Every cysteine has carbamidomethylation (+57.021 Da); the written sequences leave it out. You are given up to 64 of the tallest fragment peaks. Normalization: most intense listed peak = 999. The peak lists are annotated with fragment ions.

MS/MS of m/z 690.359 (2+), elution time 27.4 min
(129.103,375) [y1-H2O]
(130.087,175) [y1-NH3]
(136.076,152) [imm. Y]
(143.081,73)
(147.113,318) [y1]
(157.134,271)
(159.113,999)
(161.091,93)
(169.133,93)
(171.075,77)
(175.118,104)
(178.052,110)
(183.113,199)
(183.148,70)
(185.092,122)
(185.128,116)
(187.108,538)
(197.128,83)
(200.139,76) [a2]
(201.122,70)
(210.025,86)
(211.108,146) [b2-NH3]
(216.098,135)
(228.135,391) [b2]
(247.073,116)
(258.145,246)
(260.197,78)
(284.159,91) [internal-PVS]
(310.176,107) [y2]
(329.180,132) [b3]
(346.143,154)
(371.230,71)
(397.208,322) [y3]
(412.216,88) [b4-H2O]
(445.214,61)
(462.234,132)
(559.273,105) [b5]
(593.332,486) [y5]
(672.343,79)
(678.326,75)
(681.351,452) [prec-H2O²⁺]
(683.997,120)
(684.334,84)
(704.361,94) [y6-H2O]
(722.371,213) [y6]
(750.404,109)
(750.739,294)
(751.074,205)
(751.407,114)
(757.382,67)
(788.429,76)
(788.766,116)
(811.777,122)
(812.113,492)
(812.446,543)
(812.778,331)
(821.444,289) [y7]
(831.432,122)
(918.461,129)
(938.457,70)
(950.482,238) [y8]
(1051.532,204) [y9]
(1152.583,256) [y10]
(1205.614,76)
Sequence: LNTTEVEPVSYK (confidence 99%)
Modifications: none; Theoretical neutral mass: 1378.6980 Da; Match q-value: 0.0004; Source protein: Cystatin-A1 (cpiA, Q65YR8); Protein positions: 32-43; Protein's organism: Dictyostelium discoideum

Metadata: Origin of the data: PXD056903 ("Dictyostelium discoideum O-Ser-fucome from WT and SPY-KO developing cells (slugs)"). Species sampled: Dictyostelium discoideum. Sample conditions: strain: AX3; genotype: wild type; treatment: immunoprecipitation with anti-O-Ser-fucose antibody; extract: anti-FOS immunoprecipitate. Enzyme: trypsin. MS/MS on Q Exactive Plus, fragmentation by HCD.